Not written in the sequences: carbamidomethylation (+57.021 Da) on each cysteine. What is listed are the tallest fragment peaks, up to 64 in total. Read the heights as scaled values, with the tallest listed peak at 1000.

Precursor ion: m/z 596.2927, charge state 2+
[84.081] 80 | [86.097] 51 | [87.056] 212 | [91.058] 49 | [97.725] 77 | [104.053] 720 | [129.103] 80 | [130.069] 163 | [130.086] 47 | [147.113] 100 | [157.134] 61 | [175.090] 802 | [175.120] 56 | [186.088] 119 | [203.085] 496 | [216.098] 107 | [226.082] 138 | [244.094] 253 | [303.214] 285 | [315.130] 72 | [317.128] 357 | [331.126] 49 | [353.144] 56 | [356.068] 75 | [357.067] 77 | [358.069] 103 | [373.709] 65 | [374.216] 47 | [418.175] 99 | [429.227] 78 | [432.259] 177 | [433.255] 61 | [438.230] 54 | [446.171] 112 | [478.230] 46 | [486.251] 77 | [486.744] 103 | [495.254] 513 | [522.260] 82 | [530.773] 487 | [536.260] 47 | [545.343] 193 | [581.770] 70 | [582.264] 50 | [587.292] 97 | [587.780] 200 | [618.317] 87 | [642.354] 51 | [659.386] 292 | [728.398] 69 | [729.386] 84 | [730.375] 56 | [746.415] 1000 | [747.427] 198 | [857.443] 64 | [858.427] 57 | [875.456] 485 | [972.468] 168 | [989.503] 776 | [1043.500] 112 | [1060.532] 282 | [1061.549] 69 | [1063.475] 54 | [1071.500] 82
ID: MANESNIERK, 99%
Modifications: none
Formula: C47H82N16O18S
Explained intensity: 85%
Backbone bonds with an ion: 9 of 9
From protein: Large ribosomal subunit protein uL13 (rplM, Q99S51)
Observed mass: 1190.571 Da
Termini: one end was not made by the enzyme
Residues the ladder does not order: none
Identified fragments: y6 = 746.42; a2 = 175.09; y8 = 989.50; imm(M) = 104.05; y8++ = 495.25; b2 = 203.09; y9++ = 530.77; y7 = 875.46; b3 = 317.13; y5 = 659.39; y2 = 303.21; y9 = 1060.53; NE internal = 244.09; imm(N) = 87.06; p-NH3++ = 587.78; y4 = 545.34; y3 = 432.26; y8-NH3 = 972.47; NE-H2O internal = 226.08; AN internal = 186.09; b4 = 446.17; NE-CO internal = 216.10; y8-NH3++ = 486.74; y1 = 147.11; a4 = 418.18; p-H2O++ = 587.29; y6-NH3 = 729.39; y9-NH3++ = 522.26; y1-H2O = 129.10; imm(K-NH3) = 84.08; y7-H2O++ = 429.23; y8-H2O++ = 486.25; ANE internal = 315.13; y6-H2O = 728.40; y6++ = 373.71; y7-H2O = 857.44; y7-NH3 = 858.43; y7++ = 438.23; imm(L/I) = 86.10; y5-NH3 = 642.35; NES internal = 331.13; y1-NH3 = 130.09

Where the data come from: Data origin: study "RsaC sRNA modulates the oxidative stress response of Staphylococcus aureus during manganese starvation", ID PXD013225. Derived from Staphylococcus aureus. Sample details: material: cytoplasmic proteins; method: label-free nanoLC-MS/MS. Proteolysis was carried out with trypsin.